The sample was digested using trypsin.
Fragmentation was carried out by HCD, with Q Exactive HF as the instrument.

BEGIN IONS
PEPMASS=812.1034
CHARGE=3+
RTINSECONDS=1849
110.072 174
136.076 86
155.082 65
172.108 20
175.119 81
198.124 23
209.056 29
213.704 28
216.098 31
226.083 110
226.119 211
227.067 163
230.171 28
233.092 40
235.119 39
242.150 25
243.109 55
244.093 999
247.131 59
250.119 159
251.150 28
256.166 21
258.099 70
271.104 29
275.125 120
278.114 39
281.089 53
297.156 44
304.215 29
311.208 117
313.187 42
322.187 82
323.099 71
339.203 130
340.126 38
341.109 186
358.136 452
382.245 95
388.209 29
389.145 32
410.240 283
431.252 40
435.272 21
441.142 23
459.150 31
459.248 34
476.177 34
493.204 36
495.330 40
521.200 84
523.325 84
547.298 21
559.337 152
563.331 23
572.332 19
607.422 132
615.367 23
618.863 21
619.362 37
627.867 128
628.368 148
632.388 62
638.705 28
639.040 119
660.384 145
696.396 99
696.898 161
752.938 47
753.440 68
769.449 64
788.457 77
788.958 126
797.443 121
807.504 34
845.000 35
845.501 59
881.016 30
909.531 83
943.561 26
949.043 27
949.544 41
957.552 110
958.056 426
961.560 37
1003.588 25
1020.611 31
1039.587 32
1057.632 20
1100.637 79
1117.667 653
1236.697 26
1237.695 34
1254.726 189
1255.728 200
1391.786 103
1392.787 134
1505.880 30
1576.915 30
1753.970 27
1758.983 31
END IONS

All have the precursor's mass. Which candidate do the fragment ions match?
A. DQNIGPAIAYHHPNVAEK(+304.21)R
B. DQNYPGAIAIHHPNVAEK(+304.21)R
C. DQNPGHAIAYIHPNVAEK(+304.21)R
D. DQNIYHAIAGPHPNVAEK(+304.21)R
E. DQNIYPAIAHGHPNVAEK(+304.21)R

Candidate B. The number of matched b and y ions is 13 for A, 18 for B, 11 for C, 11 for D and 11 for E.

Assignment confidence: 99%
Peaks accounted for: imm. H = 110.072, imm. Y = 136.076, internal PG = 155.082, y1 = 175.119, a2 = 216.098, b2-H2O = 226.083, internal PGA = 226.119, b2-NH3 = 227.067, internal HP = 235.119, internal GAI = 242.150, internal QN = 243.109, b2 = 244.093, internal HH-CO = 247.131, internal NY-CO = 250.119, internal IH = 251.150, internal AIA = 256.166, internal HH = 275.125, internal NY = 278.114, y2^2 = 304.215, internal GAIA = 313.187, internal AIH = 322.187, internal PGAI = 339.203, b3-H2O = 340.126, b3-NH3 = 341.109, b3 = 358.136, internal IHH = 388.209, internal PGAIA = 410.240, internal IAIH = 435.272, internal AIHH = 459.248, a4 = 493.204, b4 = 521.200, internal PGAIAI = 523.325, y7^2 = 559.337, y2 = 607.422, y8-H2O^2 = 618.863, y8^2 = 627.867, y8^2+i = 628.368, y9^2 = 696.396, y9^2+i = 696.898, y10^2 = 752.938, y10^2+i = 753.440, y11^2 = 788.457, y11^2+i = 788.958, y4 = 807.504, y12^2 = 845.000, y12^2+i = 845.501, internal PNVAEK(+304.21) = 943.561, y15-NH3^2 = 949.043, y15-NH3^2+i = 949.544, y15^2 = 957.552, y6-NH3 = 1003.588, y6 = 1020.611, y7-NH3 = 1100.637, y7 = 1117.667, y8-NH3 = 1237.695, y8 = 1254.726, y8+i = 1255.728, y9 = 1391.786, y9+i = 1392.787